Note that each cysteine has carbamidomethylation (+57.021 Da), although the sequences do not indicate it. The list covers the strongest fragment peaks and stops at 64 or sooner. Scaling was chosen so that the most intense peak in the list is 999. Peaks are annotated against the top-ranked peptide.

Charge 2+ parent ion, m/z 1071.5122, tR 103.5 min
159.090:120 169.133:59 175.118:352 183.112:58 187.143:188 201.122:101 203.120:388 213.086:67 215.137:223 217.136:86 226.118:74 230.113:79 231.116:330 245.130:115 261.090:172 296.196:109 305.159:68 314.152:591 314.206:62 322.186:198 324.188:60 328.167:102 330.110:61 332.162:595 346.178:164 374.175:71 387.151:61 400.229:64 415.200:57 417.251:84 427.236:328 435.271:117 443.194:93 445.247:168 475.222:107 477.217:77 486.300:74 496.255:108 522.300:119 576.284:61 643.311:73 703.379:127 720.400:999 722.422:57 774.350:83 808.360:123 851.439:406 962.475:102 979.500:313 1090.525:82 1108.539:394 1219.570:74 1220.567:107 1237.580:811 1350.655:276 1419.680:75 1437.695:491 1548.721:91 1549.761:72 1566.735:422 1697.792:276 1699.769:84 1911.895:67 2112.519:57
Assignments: 175.118 y1, 183.112 internal VT-H2O, 187.143 internal TL-CO, 201.122 internal VT, 203.120 a2, 215.137 internal TL, 217.136 internal LM-CO, 231.116 b2, 245.130 internal LM, 261.090 internal ME, 296.196 internal VTL-H2O, 305.159 y2-NH3, 314.152 b3-H2O, 314.206 internal VTL, 322.186 y2, 328.167 internal TLM-H2O, 332.162 b3, 346.178 internal TLM, 374.175 internal LME, 387.151 internal EEQ, 417.251 a4, 427.236 b4-H2O, 435.271 y3, 445.247 b4, 475.222 internal TLME, 522.300 y4, 576.284 b5, 703.379 y6-NH3, 720.400 y6, 774.350 b7-H2O, 851.439 y7, 962.475 y8-NH3, 979.500 y8, 1090.525 y9-H2O, 1108.539 y9, 1219.570 y10-H2O, 1220.567 y10-NH3, 1237.580 y10, 1350.655 y11, 1419.680 y12-H2O, 1437.695 y12, 1548.721 y13-H2O, 1566.735 y13, 1697.792 y14, 1911.895 y16
Suggested sequence: MVTLMESIEEQMPTSLFR (very high)
Precursor mass error: -5.1 ppm
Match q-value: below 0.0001
Protein's organism: Nitrospira moscoviensis
Measured neutral mass: 2141.010 Da
Order taken from the database: M1-V2, P13-T14

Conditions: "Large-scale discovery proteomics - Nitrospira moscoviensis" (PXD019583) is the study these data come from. Organism(s): Nitrospira moscoviensis. The sample: run type: fraction series; strain: M-1; genome: NZ_CP011801.1; material: cells; medium: NOB mineral salts medium with nitrite; setting: membrane bioreactor, steady state; extract: soluble protein fraction, high pH reversed-phase fractionated; fraction: high pH fraction 6. Enzyme: trypsin. MS used: Q Exactive.